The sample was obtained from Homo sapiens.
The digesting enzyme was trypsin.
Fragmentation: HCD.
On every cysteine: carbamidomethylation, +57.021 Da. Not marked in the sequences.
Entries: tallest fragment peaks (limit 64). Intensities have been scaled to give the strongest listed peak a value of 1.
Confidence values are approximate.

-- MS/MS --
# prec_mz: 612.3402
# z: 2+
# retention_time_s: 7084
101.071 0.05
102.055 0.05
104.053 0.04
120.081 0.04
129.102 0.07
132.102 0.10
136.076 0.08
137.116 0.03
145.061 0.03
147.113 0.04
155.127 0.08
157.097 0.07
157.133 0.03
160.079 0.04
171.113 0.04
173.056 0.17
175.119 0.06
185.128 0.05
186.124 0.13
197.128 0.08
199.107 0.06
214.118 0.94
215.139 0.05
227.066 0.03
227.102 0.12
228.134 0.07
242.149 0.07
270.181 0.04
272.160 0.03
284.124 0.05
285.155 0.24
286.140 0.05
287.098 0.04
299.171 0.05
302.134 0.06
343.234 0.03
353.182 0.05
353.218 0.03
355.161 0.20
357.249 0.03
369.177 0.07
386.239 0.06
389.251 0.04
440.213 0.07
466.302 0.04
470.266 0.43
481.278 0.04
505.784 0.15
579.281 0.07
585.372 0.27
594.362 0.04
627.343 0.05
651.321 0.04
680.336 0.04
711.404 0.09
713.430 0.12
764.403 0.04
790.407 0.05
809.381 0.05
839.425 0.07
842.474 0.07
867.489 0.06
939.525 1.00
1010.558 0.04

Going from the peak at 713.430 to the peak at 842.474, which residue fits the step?
The gap equals 129.044 and corresponds to glutamate (E), which has a residue mass of 129.043.

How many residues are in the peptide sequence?
The peptide has 11 residues.

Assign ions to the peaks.
175.119	y1 +R
389.251	y3 +TL
585.372	y5 +PV
713.430	y6 +Q
842.474	y7 +E
939.525	y8 +P
470.266	y8^2+
1010.558	y9 +A
505.784	y9^2+
214.118	b2 +[+43.0058]-GL
285.155	b3 +A
186.124	a2
157.133	int. LA-CO
185.128	int. LA
197.128	int. PV
199.107	int. PE-CO
215.139	int. TL
227.102	int. PE
355.161	int. PEQ
101.071	Imm-Q
102.055	Imm-E

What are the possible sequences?
[+43.0058]-GLAPEQPVTLR [99%]

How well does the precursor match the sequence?
The theoretical value, m/z 612.3408, yields a relative error of -0.9 ppm.

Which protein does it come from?
Acyl-coenzyme A thioesterase 1 (ACOT1, Q86TX2), residues 25 to 35 (not unique: other genes encoding it, 2).

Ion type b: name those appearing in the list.
b2 and b3.

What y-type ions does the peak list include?
y1, y3, y5, y6, y7, y8 and y9.